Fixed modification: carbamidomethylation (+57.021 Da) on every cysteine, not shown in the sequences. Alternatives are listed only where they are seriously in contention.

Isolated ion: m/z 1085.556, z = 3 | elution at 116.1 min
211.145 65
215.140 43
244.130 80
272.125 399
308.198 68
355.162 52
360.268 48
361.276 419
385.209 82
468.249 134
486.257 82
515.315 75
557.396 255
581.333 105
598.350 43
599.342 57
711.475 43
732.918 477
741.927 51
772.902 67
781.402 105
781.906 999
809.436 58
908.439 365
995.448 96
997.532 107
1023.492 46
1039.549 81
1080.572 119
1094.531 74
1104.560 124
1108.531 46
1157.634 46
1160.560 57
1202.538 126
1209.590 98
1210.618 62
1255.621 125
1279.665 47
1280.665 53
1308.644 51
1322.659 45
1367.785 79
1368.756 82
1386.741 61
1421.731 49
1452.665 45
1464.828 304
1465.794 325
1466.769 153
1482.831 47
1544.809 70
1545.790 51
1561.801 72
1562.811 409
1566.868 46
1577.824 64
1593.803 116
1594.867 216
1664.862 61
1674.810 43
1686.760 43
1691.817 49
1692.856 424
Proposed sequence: DGVLTLANNVT(ph)PAK(+4)DVPPLSETEAT(ph)PVPIK(+4)
Match probability: 0.85
Monoisotopic mass: 3253.6376 Da
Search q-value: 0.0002
Protein match: Microtubule-associated protein 4 (MAP4, P27816)
Protein positions: 561-590
Measured neutral mass: 3253.646 Da
Order not shown by the fragments: D1-V3, A7-V10, T11-D15, P17-L19, S20-E21, T22-T25, P26-V27, P28-K30
Peak labels: {"internal-PL": 211.145, "internal-LT": 215.140, "a3": 244.130, "b3": 272.125, "internal-PPL": 308.198, "y3": 361.276, "b4": 385.209, "b5-H2O": 468.249, "b5": 486.257, "internal-PAK(+4)DV": 515.315, "y5": 557.396, "b6-H2O": 581.333, "b6": 599.342, "y7-H3PO4": 711.475, "y14-H3PO4++": 732.918, "y14-H2O++": 772.902, "y14++": 781.906, "b10": 997.532, "y9": 1039.549, "b11-H3PO4": 1080.572, "y11-H3PO4": 1157.634, "y11": 1255.621, "y24-H3PO4++": 1279.665, "y13-H3PO4": 1367.785, "y26-H3PO4++": 1386.741, "y14-H3PO4": 1464.828, "y14-H2O": 1544.809, "y14-NH3": 1545.790, "y29-NH3++": 1561.801, "y14": 1562.811, "b15": 1593.803, "b16-H3PO4": 1594.867, "a16": 1664.862, "b16": 1692.856}

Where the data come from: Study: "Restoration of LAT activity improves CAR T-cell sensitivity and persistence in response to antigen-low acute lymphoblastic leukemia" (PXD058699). Sample source (organism): Homo sapiens. The protein sample was treated with trypsin for digestion. Fragmentation was carried out by HCD, with Q Exactive HF-X as the instrument.